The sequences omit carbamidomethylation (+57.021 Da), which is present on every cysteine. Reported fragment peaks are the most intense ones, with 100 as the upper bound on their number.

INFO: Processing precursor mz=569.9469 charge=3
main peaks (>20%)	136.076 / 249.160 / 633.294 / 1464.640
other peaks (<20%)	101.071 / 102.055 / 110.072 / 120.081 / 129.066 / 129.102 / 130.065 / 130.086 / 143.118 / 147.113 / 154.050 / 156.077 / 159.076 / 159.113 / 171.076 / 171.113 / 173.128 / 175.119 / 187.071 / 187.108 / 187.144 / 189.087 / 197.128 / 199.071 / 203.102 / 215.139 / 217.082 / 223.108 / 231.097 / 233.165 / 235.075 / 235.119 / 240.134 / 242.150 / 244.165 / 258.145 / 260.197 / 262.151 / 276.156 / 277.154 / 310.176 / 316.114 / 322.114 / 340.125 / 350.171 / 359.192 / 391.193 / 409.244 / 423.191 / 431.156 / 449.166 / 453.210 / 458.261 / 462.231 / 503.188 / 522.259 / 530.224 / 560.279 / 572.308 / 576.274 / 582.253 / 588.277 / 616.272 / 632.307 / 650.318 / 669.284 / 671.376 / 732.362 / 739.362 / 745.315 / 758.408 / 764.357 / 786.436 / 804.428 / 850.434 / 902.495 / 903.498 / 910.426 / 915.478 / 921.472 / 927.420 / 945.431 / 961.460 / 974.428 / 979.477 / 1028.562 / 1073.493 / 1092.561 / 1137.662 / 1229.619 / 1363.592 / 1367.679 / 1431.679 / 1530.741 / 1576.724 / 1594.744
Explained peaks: Imm-Q (101.071); Imm-E (102.055); Imm-H (110.072); y1-H2O (129.102); y1-NH3 (130.086); Imm-Y (136.076); y1 (147.113); internal-ES-CO (189.087); internal-ES-H2O (199.071); internal-ES (217.082); internal-LQ (242.150); a2 (249.160); y2-H2O (258.145); y2 (276.156); b2 (277.154); internal-SDH-H2O (322.114); internal-SDH (340.125); y3-CH4SO (359.192); y3 (423.191); internal-SDHL (453.210); y4-CH4SO (458.261); internal-YSDH (503.188); y4 (522.259); a5 (588.277); b5 (616.272); y5-H2O (632.307); y5-NH3 (633.294); y5 (650.318); y7-CH4SO (786.436); y7 (850.434); y8-CH4SO (915.478); b8-H2O (927.420); b8 (945.431); y8-H2O (961.460); y8 (979.477); y9-CH4SO (1028.562); y9 (1092.561); y10 (1229.619); y12-CH4SO (1367.679); y12 (1431.679); y13-CH4SO (1530.741); y13-H2O (1576.724); y13 (1594.744)
First choice: LYSDHLESLQVM[Oxidation]EK
ID confidence: 0.99
Molecular formula: C74H118N18O26S; Explained intensity: 61%; Cleavages seen: 12 of 13; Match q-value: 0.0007; Order not shown by the fragments: S3-D4

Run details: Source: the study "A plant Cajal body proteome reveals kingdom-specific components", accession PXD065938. Sample origin: Nicotiana benthamiana. The sample: material: leaf; extract: streptavidin-enriched biotinylated proteins; treatment: biotin labelling; method: Q Exactive HF, top7; pooled peak list. Enzyme: trypsin. Fragments with a clear isotope pattern were recalculated as singly charged ions.